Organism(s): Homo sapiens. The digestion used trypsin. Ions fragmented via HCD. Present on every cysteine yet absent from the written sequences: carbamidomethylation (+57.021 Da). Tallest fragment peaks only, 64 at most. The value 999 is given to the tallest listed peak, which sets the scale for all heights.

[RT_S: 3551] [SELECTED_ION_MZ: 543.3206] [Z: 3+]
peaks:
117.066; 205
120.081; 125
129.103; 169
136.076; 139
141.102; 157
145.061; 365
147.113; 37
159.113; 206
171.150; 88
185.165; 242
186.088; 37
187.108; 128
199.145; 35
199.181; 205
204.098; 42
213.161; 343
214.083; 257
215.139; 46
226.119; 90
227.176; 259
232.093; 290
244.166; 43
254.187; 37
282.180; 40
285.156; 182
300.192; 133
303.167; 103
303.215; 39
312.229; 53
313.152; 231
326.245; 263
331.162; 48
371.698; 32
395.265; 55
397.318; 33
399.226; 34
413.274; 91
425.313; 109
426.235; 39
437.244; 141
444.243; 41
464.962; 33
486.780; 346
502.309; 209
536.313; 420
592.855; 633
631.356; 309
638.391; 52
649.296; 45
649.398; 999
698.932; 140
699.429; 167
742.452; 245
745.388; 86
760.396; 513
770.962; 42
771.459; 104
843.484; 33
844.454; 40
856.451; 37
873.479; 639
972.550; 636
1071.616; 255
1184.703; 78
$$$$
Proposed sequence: SGSVLLVVLEEAQRK (99%)
Elemental formula: C71H126N20O23
Theoretical neutral mass: 1626.9305 Da
Precursor error: +5.8 ppm
Backbone bonds with an ion: 13 of 14
Protein: Cobalamin binding intrinsic factor (CBLIF, P27352)
Residues: 339-353
Peak assignments:
- a2, 117.07
- y1-H2O, 129.10
- b2, 145.06
- y1, 147.11
- SV-CO internal, 159.11
- VV-CO internal, 171.15
- VL-CO internal, 185.17
- SV internal, 187.11
- VV internal, 199.15
- LL-CO internal, 199.18
- a3, 204.10
- VL internal, 213.16
- b3-H2O, 214.08
- LL internal, 227.18
- b3, 232.09
- SVL-H2O internal, 282.18
- SVL internal, 300.19
- a4, 303.17
- y2, 303.22
- LVV internal, 312.23
- b4-H2O, 313.15
- VLL internal, 326.25
- b4, 331.16
- y6-H2O^2+, 371.70
- SVLL internal, 413.27
- VLLV internal, 425.31
- b5-H2O, 426.24
- y7^2+, 437.24
- b5, 444.24
- y8^2+, 486.78
- y4, 502.31
- y9^2+, 536.31
- y10^2+, 592.86
- y5, 631.36
- b7-H2O, 638.39
- y11^2+, 649.40
- y12^2+, 698.93
- y12^2+ isotope, 699.43
- y13^2+, 742.45
- y6, 760.40
- y14^2+, 770.96
- y7-NH3, 856.45
- y7, 873.48
- y8, 972.55
- y9, 1071.62
- y10, 1184.70